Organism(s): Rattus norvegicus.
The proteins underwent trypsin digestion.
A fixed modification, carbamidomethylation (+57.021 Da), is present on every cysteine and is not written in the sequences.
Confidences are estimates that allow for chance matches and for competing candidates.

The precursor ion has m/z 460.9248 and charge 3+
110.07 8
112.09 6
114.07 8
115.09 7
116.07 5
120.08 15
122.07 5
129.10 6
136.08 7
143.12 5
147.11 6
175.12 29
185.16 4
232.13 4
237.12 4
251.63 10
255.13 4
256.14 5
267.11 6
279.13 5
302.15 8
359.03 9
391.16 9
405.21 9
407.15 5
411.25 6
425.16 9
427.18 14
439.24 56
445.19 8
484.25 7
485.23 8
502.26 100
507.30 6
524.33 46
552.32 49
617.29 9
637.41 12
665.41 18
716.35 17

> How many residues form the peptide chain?
The peptide is 12 residues long.

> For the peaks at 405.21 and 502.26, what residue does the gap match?
gap=97.05; residue=proline (P); residue mass=97.05

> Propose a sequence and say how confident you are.
RPANILVDPTER
Match probability: 0.99

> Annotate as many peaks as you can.
y4+	502.26
b4+	439.24
b5+	552.32
a5+	524.33
y1+	175.12
b6+	665.41
y6+	716.35
a6+	637.41
y4++	251.63
y5+	617.29
y3+	405.21
y4-NH3+	485.23
y4-H2O+	484.25
a4+	411.25
immonium R-NH3	112.09

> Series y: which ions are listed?
y1, y3, y4, y5 and y6.

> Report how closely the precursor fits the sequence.
The deviation from the calculated m/z of 460.9246 is +0.3 ppm.

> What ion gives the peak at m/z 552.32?
The signal at m/z 552.32 corresponds to b5+, namely the first 5 residues (RPANI), charge 1+.